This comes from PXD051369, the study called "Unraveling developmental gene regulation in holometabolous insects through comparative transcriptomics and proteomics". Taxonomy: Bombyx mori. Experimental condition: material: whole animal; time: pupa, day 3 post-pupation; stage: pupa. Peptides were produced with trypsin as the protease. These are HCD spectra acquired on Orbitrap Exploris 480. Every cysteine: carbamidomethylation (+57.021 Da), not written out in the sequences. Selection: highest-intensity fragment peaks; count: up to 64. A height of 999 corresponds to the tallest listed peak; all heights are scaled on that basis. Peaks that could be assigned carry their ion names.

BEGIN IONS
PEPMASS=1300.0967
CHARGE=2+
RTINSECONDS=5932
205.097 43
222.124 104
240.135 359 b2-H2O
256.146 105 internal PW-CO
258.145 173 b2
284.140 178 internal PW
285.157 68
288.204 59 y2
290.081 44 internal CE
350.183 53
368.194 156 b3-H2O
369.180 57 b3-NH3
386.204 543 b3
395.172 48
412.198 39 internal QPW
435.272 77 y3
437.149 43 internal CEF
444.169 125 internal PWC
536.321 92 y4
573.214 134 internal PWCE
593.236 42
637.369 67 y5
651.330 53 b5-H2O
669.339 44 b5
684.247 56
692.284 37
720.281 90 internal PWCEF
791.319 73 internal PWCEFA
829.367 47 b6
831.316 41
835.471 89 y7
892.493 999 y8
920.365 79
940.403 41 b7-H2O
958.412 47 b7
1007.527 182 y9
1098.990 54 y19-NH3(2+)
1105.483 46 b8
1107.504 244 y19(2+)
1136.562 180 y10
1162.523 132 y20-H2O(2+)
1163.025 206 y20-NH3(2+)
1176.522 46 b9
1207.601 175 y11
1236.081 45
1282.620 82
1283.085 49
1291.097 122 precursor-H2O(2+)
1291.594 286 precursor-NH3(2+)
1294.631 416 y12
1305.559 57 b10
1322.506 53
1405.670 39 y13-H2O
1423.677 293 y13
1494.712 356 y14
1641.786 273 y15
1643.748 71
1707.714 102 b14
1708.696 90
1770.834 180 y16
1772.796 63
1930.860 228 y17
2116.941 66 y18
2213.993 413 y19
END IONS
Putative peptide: EKQPWCEFAESAEDGPTTTFLR (very high)
Elemental formula: C114H167N29O39S
Calculated monoisotopic mass: 2598.1697 Da
Precursor error: +3.5 ppm
Intensity explained: 88%
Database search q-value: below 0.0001
Protein match: Beta-ureidopropionase (100329149, D2Y5R5)
Residues: 131-152
Observed mass: 2598.179 Da